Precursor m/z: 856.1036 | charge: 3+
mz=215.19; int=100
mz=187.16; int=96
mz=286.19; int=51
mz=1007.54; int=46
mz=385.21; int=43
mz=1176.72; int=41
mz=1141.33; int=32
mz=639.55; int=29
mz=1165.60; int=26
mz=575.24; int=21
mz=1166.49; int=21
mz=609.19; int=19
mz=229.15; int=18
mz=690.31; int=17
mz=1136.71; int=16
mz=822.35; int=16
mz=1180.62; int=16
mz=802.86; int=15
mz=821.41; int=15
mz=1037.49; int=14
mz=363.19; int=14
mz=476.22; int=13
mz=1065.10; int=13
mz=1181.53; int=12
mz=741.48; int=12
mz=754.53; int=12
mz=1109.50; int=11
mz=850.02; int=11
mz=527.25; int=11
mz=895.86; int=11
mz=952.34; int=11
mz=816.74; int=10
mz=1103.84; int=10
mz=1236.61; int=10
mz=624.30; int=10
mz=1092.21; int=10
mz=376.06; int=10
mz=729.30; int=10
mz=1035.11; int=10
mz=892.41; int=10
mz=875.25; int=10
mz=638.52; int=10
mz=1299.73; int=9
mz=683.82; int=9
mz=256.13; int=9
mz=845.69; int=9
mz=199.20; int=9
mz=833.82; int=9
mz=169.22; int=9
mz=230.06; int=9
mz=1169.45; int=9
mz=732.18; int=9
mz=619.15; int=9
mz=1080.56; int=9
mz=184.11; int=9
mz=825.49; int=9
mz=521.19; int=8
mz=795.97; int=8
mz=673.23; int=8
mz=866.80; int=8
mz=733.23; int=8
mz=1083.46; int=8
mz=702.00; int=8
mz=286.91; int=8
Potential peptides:
* TLAVITKLDLM(+15.99)DAGTDAMDVLMGR	firm, 99%
Molecular formula: C108H188N28O37S3
Calculated monoisotopic mass: 2565.2852 Da
Bond coverage: 13 of 23
Source protein: Dynamin-1-like protein (DNM1L, O00429)
Precursor neutral mass: 2565.289 Da
Fragment assignments: 187.16 is a2, 215.19 is b2, 286.19 is b3, 363.19 is y3, 385.21 is b4, 476.22 is y4, 575.24 is y5, 690.31 is y6, 821.41 is y7, 892.41 is y8, 1007.54 is y9, 1035.11 is y19(2+), 1141.33 is y21(2+), 1165.60 is y11, 1166.49 is y11 13C, 1176.72 is y22(2+), 1236.61 is y12

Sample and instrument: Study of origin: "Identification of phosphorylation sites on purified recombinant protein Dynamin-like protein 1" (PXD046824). The sample material stems from Homo sapiens. The study asks whether the mitochondrial fission GTPase Drp1 is phosphorylated at S579 by ERK2 kinase. Purified recombinant wild-type Drp1 or an S600D phosphomimetic mutant was phosphorylated in vitro by ERK2 and analysed by mass spectrometry to identify phosphorylation sites. Recorded for this sample: material: purified recombinant Drp1 protein; extract: in-gel trypsin digest. Analysis was carried out on Orbitrap Fusion. Fragments were measured at unit resolution, so match them within 0.5 m/z.